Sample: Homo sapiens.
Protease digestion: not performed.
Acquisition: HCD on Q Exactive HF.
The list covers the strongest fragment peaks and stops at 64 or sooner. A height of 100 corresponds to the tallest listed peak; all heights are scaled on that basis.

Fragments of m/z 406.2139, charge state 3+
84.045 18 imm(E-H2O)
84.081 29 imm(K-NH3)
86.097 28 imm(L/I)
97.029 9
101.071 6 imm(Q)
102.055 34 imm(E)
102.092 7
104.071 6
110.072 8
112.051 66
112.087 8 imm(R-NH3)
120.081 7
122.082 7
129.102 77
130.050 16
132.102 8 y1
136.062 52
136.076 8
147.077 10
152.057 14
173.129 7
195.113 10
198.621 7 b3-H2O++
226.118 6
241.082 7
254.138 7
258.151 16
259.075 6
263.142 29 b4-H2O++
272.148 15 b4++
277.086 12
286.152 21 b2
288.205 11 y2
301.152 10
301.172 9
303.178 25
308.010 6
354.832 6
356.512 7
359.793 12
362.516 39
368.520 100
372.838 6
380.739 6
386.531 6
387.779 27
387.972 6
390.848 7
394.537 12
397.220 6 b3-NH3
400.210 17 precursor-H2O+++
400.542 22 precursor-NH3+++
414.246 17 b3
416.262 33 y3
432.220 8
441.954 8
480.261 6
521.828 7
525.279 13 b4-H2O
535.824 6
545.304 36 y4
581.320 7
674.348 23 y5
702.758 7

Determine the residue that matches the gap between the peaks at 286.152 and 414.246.
The residue mass of lysine (K) is 128.095, which matches the gap of 128.094.

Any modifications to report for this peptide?
No, none to report.

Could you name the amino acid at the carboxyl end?
Leucine or isoleucine (L/I).

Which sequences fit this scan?
REKEEEQRL
Confidence: 95%

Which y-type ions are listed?
y1, y2, y3, y4 and y5.

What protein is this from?
Centrosome and spindle pole-associated protein 1 (CSPP1, Q1MSJ5), residues 822 to 830.

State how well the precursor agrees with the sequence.
The m/z calculates to 406.2142, so the error is -0.7 ppm.